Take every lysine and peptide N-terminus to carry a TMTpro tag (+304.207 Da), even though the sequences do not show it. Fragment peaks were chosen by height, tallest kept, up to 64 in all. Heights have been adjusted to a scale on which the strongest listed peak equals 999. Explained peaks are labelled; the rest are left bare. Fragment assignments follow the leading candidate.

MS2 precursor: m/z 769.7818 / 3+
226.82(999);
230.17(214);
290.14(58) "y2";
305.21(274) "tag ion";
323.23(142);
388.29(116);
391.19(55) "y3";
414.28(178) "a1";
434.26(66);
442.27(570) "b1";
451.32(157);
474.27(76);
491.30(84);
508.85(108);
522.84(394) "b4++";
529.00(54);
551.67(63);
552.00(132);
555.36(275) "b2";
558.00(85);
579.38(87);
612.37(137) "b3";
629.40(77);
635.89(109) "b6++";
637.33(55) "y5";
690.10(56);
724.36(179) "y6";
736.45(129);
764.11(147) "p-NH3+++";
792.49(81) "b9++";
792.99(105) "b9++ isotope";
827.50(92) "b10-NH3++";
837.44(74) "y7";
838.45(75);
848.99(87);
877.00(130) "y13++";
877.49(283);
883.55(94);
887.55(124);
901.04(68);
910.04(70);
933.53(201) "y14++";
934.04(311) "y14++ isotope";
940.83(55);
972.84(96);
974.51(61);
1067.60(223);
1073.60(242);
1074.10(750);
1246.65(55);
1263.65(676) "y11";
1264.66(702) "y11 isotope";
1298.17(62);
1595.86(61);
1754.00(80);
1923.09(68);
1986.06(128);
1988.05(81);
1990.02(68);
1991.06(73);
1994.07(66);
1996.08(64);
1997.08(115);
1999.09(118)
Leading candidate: HLGKPESLLSFVTDR
Probability correct: 99%
Elemental formula: C92[13C]14H173N23[15N]4O29; Precursor error: -0.3 ppm; Bond coverage: 10 of 14; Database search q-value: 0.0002; Organism: Bdellovibrio bacteriovorus

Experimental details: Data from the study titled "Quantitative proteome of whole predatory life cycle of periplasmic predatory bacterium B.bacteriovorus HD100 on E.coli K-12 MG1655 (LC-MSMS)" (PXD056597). Species: Bdellovibrio bacteriovorus HD100. Sample conditions: strain: HD100 and K-12 MG1655; material: cell pellet; genotype: wild type; medium: Ca/HEPES buffer. The digesting enzyme was trypsin. Instrument | Orbitrap Fusion Lumos.